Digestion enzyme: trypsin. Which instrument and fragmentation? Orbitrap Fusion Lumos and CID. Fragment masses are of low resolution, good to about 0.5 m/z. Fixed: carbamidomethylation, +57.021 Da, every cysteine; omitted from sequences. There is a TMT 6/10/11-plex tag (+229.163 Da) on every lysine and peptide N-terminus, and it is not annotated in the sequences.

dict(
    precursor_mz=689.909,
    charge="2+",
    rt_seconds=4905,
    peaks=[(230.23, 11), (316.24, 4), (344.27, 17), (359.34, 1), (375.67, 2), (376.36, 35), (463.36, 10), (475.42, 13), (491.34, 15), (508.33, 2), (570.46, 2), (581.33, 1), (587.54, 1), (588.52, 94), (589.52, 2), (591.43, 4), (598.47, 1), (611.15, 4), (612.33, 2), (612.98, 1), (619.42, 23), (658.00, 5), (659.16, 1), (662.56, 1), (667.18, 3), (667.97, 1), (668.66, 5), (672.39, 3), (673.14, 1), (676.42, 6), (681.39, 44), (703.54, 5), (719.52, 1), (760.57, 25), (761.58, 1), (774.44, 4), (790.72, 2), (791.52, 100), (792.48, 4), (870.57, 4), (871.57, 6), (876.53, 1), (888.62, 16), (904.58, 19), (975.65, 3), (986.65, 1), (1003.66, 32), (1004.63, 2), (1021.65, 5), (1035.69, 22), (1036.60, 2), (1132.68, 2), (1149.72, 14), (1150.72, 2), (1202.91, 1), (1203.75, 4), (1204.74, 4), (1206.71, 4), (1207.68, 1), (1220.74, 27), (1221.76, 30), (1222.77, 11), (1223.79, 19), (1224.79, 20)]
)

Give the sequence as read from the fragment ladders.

Given a precursor m/z of 689.909 and a charge of 2+, the neutral mass equals 1377.803 Da.

y series, reading in from the C-terminus, initial value water plus a proton (19.018):
y1 376.36: +357.34 = K(+229.16)
y2 475.42: +99.06 = V
y3 588.52: +113.10 = L/I
y4 703.54: +115.02 = D
y5 760.57: +57.03 = G
y6 888.62: +128.05 = Q
y7 1035.69: +147.07 = F
Spacing between the final y ion and MH+: 343.12 = N with the terminal +229.16

In the b series, reading runs from the N-terminus and begins at a proton (1.007):
b1 344.27: +343.26 = N with the terminal +229.16
b2 491.34: +147.07 = F
b3 619.42: +128.08 = Q
b4 676.42: +57.00 = G
b5 791.52: +115.10 = D
b6 904.58: +113.06 = L/I
b7 1003.66: +99.08 = V
MH+ less water exceeds the last b ion by 357.14, corresponding to K(+229.16)

Sequence matched: NFQGDLVK (theoretical mass 1377.802 Da). The masses do not tell L from I, so that choice is not read from the ladders.

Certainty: 0.99
Interpreted peaks: 316.24 = a1 | 344.27 = b1 | 376.36 = y1 | 463.36 = a2 | 475.42 = y2 | 491.34 = b2 | 588.52 = y3 | 589.52 = y3 M+1 | 591.43 = a3 | 619.42 = b3 | 676.42 = b4 | 681.39 = p-H2O++ | 703.54 = y4 | 760.57 = y5 | 761.58 = y5 M+1 | 774.44 = b5-NH3 | 791.52 = b5 | 792.48 = b5 M+1 | 870.57 = y6-H2O | 871.57 = y6-NH3 | 888.62 = y6 | 904.58 = b6 | 975.65 = a7 | 1003.66 = b7 | 1004.63 = b7 M+1 | 1035.69 = y7 | 1036.60 = y7 M+1